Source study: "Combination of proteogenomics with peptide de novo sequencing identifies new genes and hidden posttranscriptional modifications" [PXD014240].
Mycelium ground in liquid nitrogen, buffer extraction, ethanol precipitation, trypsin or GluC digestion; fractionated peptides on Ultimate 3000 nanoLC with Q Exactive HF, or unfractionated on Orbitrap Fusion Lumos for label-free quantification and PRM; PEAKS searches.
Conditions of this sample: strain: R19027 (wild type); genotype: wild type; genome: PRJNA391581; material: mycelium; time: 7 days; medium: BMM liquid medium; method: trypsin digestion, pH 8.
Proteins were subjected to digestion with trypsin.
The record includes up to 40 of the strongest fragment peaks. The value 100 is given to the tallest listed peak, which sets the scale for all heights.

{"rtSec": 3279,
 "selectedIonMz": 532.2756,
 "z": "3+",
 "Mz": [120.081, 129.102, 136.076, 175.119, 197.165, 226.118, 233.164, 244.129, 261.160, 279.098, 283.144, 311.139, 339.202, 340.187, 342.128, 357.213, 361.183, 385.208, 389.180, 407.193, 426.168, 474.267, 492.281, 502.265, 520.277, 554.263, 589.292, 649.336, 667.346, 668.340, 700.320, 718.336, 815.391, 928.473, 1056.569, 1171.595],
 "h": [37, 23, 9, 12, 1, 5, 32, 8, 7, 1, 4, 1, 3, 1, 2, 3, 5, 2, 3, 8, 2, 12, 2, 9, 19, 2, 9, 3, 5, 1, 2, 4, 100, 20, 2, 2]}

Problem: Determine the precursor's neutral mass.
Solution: That works out to 1593.805 Da: (m/z − 1.00728) × 3.

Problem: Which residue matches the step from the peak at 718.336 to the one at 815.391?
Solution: The match is proline (P): gap 97.055, residue mass 97.053.

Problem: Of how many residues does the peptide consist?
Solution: It contains 13 residues.

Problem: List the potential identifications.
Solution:
1) LFYDKLPEDIADR - 99%

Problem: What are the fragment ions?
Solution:
- y7, 815.391
- imm. F, 120.081
- a2, 233.164
- y8, 928.473
- y9-17^2+, 520.277
- y4, 474.267
- y1, 175.119
- y5, 589.292
- imm. Y, 136.076
- YDK internal, 407.193
- DK internal, 244.129
- b2, 261.160
- b5, 667.346
- y3, 361.183
- y6, 718.336
- FY-28 internal, 283.144
- DKL internal, 357.213
- b5-18, 649.336
- y10, 1171.595
- y9, 1056.569
- FYDK internal, 554.263
- PED internal, 342.128
- y6-18, 700.320
- FYD internal, 426.168
- YD internal, 279.098
- FY internal, 311.139
- LPE internal, 340.187

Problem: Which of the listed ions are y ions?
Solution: y1, y3, y4, y5, y6, y7, y8, y9 and y10.

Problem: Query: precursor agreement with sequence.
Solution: By calculation the m/z is 532.2752, which means an error of +0.7 ppm.

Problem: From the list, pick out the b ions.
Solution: b2 and b5.

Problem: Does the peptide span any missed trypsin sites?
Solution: No cut occurred after K5, so the count is 1.